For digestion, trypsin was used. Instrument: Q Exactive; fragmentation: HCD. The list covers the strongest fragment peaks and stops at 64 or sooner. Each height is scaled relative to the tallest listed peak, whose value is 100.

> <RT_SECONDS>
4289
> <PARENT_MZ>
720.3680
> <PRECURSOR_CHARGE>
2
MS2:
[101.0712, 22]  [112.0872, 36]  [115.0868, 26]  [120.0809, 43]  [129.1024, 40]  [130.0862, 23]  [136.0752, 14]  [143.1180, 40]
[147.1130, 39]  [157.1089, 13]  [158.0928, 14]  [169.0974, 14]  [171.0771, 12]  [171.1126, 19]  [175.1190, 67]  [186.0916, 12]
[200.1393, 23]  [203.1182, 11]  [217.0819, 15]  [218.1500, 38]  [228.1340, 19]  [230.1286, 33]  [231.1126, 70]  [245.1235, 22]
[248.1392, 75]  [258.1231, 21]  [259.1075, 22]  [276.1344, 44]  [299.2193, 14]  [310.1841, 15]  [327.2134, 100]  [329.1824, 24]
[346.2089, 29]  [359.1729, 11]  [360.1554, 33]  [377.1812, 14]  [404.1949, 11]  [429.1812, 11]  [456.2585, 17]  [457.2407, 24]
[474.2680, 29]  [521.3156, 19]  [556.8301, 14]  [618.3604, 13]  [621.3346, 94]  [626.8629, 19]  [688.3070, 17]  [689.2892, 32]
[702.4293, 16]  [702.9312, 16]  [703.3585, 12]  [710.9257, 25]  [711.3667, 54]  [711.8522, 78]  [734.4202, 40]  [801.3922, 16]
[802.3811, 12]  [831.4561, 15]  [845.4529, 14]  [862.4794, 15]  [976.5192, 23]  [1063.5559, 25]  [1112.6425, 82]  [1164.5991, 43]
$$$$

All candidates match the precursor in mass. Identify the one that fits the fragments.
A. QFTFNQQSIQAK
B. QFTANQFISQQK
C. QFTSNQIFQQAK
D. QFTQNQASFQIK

C
For the b and y ions, the match counts are 7 for A, 5 for B, 12 for C and 5 for D.

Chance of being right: 0.99
Ions assigned: 101.07 [a1]; 120.08 [imm. F]; 129.10 [y1-H2O]; 130.09 [y1-NH3]; 147.11 [y1]; 200.14 [y2-H2O]; 218.15 [y2]; 248.14 [a2]; 258.12 [b2-H2O]; 259.11 [b2-NH3]; 276.13 [b2]; 329.18 [y3-NH3]; 346.21 [y3]; 359.17 [b3-H2O]; 360.16 [b3-NH3]; 377.18 [b3]; 404.19 [internal-FQQ]; 456.26 [y4-H2O]; 457.24 [y4-NH3]; 474.27 [y4]; 621.33 [y5]; 688.31 [b6-H2O]; 689.29 [b6-NH3]; 711.37 [parent-H2O²⁺]; 711.85 [parent-NH3²⁺]; 734.42 [y6]; 801.39 [b7-H2O]; 802.38 [b7-NH3]; 845.45 [y7-NH3]; 862.48 [y7]; 976.52 [y8]; 1063.56 [y9]; 1164.60 [y10]